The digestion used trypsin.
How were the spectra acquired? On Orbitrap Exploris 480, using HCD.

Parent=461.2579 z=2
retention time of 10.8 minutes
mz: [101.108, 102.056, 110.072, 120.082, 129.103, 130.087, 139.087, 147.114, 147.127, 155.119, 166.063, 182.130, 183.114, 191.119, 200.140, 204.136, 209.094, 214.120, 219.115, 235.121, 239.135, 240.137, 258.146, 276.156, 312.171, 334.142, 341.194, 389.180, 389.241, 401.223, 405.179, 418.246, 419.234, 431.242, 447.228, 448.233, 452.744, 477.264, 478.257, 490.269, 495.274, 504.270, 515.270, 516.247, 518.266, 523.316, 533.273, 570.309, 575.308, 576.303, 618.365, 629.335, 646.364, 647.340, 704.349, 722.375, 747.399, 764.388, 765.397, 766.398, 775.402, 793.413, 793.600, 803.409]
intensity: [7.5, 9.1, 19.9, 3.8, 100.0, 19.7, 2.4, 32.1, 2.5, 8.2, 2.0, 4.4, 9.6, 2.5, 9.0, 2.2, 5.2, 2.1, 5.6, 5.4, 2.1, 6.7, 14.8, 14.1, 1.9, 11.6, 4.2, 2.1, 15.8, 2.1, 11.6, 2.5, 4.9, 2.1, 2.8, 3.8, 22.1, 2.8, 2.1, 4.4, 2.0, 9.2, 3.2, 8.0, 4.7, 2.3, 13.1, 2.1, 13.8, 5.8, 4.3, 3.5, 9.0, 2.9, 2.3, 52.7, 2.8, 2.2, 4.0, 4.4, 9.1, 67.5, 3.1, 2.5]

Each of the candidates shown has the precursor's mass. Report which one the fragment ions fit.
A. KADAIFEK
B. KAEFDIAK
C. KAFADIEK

The answer is C.

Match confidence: 0.99
Assignments:
* 129.103 = y1-H2O
* 793.413 = y7
* 722.375 = y6
* 147.114 = y1
* 452.744 = parent-NH3^2+
* 130.087 = y1-NH3
* 389.241 = y3
* 258.146 = y2-H2O
* 276.156 = y2
* 575.308 = y5
* 533.273 = b5
* 405.179 = AFAD internal
* 334.142 = FAD internal
* 183.114 = b2-NH3
* 504.270 = y4
* 775.402 = b7
* 102.056 = imm(E)
* 200.140 = b2
* 646.364 = b6
* 516.247 = b5-NH3
* 101.108 = a1
* 219.115 = AF internal
* 182.130 = b2-H2O
* 618.365 = a6
* 120.082 = imm(F)
* 629.335 = b6-NH3
* 447.228 = FADI internal
* 418.246 = b4
* 191.119 = AF-CO internal
* 401.223 = b4-NH3